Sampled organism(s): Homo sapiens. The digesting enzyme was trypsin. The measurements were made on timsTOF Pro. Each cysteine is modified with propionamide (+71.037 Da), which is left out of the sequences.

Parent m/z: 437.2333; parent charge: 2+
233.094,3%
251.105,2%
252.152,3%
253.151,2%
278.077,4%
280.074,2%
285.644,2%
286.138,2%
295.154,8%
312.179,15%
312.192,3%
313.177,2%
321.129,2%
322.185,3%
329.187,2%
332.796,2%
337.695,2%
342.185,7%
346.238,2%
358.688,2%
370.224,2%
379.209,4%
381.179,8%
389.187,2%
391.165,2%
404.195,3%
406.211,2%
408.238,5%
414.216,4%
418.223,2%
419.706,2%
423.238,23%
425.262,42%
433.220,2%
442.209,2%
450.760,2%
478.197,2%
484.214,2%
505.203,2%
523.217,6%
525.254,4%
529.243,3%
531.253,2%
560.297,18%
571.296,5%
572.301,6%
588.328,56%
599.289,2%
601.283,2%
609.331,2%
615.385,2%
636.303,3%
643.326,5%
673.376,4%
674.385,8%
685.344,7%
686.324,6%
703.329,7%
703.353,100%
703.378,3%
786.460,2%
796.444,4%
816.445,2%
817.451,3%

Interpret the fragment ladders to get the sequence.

The precursor sits at m/z 437.2333 with charge 2+, so the neutral mass is 872.452 Da.

y series | from C-terminus | start H2O + H+ (19.018):
y2 312.179: +293.161 = a gap (could be H + R, in either order)
y3 425.262: +113.083 = L/I
y4 588.328: +163.066 = Y
y5 703.353: +115.025 = D
y6 816.445: +113.092 = L/I
Gap between the last y ion and the whole peptide (MH+): 57.01 = G

Sequence with mass gaps: GLDYL<gap 293.161>. I and L are not distinguished.

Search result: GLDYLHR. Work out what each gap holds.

- HR: calculated 293.160, observed 293.161
Whole peptide: calculated 872.450 Da, measured 872.452.

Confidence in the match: confident
Peak labels: b3 at 286.138, y2-NH3 at 295.154, y2 at 312.179, y3-NH3 at 408.238, YLH internal at 414.216, y3 at 425.262, DYLH internal at 529.243, y4-NH3 at 571.296, y4 at 588.328, y5-H2O at 685.344, y5-NH3 at 686.324, y5 at 703.353, y6 at 816.445